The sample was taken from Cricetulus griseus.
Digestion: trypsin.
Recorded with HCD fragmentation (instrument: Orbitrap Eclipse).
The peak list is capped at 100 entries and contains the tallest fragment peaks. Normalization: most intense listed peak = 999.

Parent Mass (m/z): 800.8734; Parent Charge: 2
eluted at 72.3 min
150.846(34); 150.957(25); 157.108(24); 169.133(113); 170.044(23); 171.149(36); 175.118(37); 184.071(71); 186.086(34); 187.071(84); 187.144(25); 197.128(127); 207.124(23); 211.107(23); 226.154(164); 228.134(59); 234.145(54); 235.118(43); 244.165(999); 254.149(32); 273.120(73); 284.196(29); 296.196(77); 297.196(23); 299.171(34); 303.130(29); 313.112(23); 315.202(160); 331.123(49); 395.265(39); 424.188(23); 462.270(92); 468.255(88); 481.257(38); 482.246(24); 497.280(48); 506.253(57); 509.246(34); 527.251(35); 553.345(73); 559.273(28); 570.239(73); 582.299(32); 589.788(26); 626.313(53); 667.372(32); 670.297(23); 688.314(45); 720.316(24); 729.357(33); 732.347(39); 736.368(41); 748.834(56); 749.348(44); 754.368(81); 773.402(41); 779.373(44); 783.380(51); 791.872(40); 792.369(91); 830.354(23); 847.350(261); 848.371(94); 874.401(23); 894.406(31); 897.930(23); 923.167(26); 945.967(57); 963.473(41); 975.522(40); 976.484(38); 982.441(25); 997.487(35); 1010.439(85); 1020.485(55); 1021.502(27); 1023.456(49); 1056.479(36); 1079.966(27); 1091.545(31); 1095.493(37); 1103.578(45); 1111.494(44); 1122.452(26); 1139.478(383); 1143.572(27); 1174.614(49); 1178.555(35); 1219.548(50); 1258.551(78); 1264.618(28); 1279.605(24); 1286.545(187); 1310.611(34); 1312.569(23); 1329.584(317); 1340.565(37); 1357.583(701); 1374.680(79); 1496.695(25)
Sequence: RWYPEDYEFAPK (0.99)
Mods: none
Precursor mass error: -2.2 ppm
Bonds covered: 8 of 11
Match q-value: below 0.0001
Observed mass: 1599.732 Da
Fragment annotation:
| m/z | ion |
|---|---|
| 226.154 | y2-H2O+ |
| 244.165 | y2+ |
| 315.202 | y3+ |
| 424.188 | b6++ |
| 462.270 | y4+ |
| 506.253 | b3+ |
| 570.239 | b8++ |
| 670.297 | b10-H2O++ |
| 732.347 | b5+ |
| 736.368 | y6-H2O+ |
| 754.368 | y6+ |
| 791.872 | precursor-H2O++ |
| 792.369 | precursor-NH3++ |
| 830.354 | b6-NH3+ |
| 982.441 | a7+ |
| 1010.439 | b7+ |
| 1095.493 | y9+ |
| 1122.452 | b8-NH3+ |
| 1139.478 | b8+ |
| 1258.551 | y10+ |
| 1286.545 | b9+ |
| 1329.584 | a10+ |
| 1340.565 | b10-NH3+ |
| 1357.583 | b10+ |
Another precursor seems to contribute: VQAEAQQPVFDTLR, 2+, precursor 801.41. Ions: y1+ 175.118, b2+ 228.134, b3+ 299.171, y8+ 975.522, y9+ 1103.578, y10+ 1174.614